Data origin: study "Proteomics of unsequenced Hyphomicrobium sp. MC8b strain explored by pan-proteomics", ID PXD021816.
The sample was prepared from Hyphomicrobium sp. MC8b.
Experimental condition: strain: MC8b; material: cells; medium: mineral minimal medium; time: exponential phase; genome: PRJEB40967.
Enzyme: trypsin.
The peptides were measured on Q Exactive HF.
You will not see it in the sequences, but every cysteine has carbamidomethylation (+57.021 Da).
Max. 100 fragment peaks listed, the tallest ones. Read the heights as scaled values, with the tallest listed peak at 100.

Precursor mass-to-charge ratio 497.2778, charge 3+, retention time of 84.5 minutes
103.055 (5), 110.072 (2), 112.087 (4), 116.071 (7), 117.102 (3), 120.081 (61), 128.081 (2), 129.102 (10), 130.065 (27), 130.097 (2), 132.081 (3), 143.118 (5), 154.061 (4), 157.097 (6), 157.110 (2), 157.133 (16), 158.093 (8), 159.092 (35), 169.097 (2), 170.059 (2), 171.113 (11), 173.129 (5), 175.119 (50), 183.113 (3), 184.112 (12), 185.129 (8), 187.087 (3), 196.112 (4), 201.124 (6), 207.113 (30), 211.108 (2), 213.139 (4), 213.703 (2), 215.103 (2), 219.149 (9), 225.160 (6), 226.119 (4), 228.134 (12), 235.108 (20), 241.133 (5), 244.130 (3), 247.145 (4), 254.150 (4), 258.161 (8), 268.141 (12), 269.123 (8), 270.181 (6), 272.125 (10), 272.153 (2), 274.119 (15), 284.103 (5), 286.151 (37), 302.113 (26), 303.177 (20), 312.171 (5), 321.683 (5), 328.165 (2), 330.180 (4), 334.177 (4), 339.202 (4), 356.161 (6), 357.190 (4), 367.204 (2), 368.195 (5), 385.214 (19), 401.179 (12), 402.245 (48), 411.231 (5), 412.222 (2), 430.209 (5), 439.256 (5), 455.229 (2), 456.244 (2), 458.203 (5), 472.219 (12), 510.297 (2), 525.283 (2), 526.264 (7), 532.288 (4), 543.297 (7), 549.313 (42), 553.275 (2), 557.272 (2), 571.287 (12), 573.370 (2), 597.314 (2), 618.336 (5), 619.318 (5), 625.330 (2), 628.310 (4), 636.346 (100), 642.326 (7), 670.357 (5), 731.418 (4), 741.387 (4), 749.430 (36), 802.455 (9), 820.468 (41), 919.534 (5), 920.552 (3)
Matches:
#1 LGVDWVALSFVQR (0.99)
Explained intensity: 75%
Precursor neutral mass: 1488.812 Da
Order not shown by the fragments: L1-G2, D4-W5
Peak annotations: 112.087 is Imm-R-17; 120.081 is Imm-F; 129.102 is GV-28 internal; 143.118 is a2; 157.097 is GV internal; 157.133 is AL-28 internal; 158.093 is y1-17; 159.092 is Imm-W; 171.113 is b2; 173.129 is LS-28 internal; 175.119 is y1; 183.113 is LS-18 internal; 185.129 is AL internal; 201.124 is LS internal; 207.113 is SF-28 internal; 215.103 is VD internal; 219.149 is FV-28 internal; 228.134 is VQ internal; 235.108 is SF internal; 247.145 is FV internal; 270.181 is b3; 272.125 is GVD internal; 274.119 is DW-28 internal; 286.151 is y2-17; 302.113 is DW internal; 303.177 is y2; 334.177 is SFV internal; 357.190 is WVA internal; 401.179 is VDW internal; 402.245 is y3; 458.203 is GVDW internal; 472.219 is DWVA internal; 532.288 is y4-17; 549.313 is y4; 553.275 is b5-18; 571.287 is b5; 618.336 is y5-18; 619.318 is y5-17; 636.346 is y5; 670.357 is b6; 731.418 is y6-18; 741.387 is b7; 749.430 is y6; 802.455 is y7-18; 820.468 is y7; 919.534 is y8